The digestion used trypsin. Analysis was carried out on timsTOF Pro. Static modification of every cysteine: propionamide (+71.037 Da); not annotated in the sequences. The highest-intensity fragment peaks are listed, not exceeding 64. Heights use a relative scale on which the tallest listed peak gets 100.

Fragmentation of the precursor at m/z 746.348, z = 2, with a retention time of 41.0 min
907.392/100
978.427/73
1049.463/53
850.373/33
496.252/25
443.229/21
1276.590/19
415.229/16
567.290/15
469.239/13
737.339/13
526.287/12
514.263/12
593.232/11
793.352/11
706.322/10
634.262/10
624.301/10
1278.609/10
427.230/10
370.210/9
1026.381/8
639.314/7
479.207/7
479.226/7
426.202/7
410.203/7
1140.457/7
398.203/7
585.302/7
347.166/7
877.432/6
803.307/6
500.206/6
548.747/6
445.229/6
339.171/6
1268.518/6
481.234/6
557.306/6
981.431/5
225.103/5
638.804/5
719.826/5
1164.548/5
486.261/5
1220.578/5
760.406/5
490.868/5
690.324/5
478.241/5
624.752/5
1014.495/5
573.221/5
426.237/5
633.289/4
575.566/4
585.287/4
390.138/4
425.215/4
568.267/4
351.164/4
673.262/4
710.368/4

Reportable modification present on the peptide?
Yes, record deamidation on N14.

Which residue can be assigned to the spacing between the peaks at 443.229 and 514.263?
The interval measures 71.034 and matches alanine (A), residue mass 71.037.

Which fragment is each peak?
347.166 [y3+ +N[Deamidated]GR], 593.232 [y5+ +DM], 706.322 [y6+ +L], 793.352 [y7+ +S], 850.373 [y8+ +G], 907.392 [y9+ +G], 978.427 [y10+ +A], 1049.463 [y11+ +A], 1276.590 [y14+ +GGL], 638.804 [y14++], 443.229 [b5+], 514.263 [b6+ +A], 585.302 [b7+ +A], 1014.495 [b12+], 425.215 [b5-H2O+], 426.202 [b5-NH3+], 496.252 [b6-H2O+], 567.290 [b7-H2O+], 568.267 [b7-NH3+], 624.301 [b8-H2O+], 415.229 [a5+], 557.306 [a7+], 737.339 [prec-H2O++]

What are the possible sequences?
* SQGGLAAGGSLDMN[Deamidated]GR, fairly high

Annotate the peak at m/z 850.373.
Identity of m/z 850.373: y8+ - the last 8 residues (GSLDMNGR), charge 1+.

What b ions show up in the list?
b5, b6, b7 and b12.